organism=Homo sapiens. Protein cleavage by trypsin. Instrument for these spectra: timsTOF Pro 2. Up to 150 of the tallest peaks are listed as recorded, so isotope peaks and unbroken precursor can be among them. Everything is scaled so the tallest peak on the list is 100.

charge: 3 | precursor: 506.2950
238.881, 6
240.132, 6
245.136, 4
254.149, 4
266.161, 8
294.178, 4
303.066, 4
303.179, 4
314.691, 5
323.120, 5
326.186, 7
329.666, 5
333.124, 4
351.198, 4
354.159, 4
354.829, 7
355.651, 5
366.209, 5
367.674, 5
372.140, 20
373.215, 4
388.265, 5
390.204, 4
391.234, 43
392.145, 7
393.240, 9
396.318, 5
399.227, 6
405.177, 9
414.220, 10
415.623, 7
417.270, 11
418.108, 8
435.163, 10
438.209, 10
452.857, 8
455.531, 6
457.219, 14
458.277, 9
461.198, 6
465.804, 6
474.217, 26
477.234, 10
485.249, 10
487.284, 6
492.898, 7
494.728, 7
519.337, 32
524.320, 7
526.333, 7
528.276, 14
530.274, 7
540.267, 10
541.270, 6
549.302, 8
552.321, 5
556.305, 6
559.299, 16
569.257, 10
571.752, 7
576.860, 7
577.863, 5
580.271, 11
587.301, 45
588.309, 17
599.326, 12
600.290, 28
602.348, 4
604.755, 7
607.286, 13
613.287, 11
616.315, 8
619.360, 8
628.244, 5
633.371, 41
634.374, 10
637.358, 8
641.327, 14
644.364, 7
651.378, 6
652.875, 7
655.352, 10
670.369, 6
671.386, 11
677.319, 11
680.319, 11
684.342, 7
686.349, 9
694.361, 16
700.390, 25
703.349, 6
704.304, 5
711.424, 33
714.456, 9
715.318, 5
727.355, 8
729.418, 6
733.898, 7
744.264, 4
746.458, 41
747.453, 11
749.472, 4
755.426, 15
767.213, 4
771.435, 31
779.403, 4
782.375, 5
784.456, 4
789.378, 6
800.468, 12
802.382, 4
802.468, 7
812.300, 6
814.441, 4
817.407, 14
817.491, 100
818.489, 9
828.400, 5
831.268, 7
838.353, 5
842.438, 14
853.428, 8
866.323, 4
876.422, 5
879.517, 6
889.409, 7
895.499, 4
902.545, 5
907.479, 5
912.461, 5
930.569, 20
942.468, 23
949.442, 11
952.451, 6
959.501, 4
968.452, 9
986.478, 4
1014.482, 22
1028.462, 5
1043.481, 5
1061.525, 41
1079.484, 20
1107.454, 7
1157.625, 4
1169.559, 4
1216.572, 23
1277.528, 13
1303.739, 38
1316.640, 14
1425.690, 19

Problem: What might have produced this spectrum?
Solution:
1) SKEEILAINKPFK: confident

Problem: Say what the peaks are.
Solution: 817.491 = y7, 587.301 = b5, 391.234 = y3, 746.458 = y6, 633.371 = y5, 519.337 = y4, 771.435 = b7, 474.217 = b4, 700.390 = b6, 930.569 = y8, 588.309 = b5+i, 800.468 = y7-NH3, 634.374 = y5+i, 818.489 = y7+i, 651.378 = y11(2+), 729.418 = y6-NH3, 294.178 = y2

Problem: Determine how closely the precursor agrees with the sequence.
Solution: Error in ppm: -1.9 (calculated m/z 506.2960).

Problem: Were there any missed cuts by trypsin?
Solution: Cleavage was missed after K2, for a total of 1.